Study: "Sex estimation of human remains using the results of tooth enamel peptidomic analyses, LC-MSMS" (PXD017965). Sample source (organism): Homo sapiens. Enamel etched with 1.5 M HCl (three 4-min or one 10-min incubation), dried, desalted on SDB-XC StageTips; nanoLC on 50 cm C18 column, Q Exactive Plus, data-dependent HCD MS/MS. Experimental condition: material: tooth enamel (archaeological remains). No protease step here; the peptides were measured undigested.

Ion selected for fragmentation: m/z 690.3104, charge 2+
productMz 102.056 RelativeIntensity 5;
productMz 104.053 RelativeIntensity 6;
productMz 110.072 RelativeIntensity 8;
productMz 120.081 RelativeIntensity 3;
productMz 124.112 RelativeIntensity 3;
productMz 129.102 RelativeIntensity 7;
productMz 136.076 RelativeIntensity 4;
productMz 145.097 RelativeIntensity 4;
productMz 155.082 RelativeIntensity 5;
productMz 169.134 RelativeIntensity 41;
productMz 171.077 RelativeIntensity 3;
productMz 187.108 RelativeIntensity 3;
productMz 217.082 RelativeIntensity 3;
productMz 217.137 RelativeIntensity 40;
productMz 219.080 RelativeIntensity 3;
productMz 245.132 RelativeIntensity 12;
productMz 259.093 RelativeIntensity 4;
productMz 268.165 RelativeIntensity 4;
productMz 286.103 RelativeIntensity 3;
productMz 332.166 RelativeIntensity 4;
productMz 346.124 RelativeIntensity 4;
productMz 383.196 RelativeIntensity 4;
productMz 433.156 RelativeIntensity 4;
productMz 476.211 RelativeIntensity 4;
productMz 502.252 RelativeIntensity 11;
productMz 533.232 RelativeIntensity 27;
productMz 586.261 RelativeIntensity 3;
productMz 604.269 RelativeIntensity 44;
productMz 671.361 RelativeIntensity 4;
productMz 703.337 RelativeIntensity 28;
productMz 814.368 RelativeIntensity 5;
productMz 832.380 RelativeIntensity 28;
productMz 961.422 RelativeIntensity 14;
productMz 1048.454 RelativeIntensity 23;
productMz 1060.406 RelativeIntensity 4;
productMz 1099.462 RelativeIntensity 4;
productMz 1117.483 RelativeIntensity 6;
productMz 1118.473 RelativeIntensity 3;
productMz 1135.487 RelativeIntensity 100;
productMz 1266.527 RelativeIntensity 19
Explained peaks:
476.21 y4
533.23 y5
604.27 y6
703.34 y7
832.38 y8
1048.45 y10
1135.49 y11
1266.53 y12
245.13 b2
332.17 b3
961.42 b10
586.26 y6-18
814.37 y8-18
1117.48 y11-18
217.14 a2
217.08 int. SE
219.08 int. MS
259.09 int. EE
346.12 int. SEE
433.16 int. SSEE
102.06 imm(E)
104.05 imm(M)
Matches:
  IMSSEEVAGGRED [99%]
Mods: none
Mass error: +2.0 ppm
Measured neutral mass: 1378.606 Da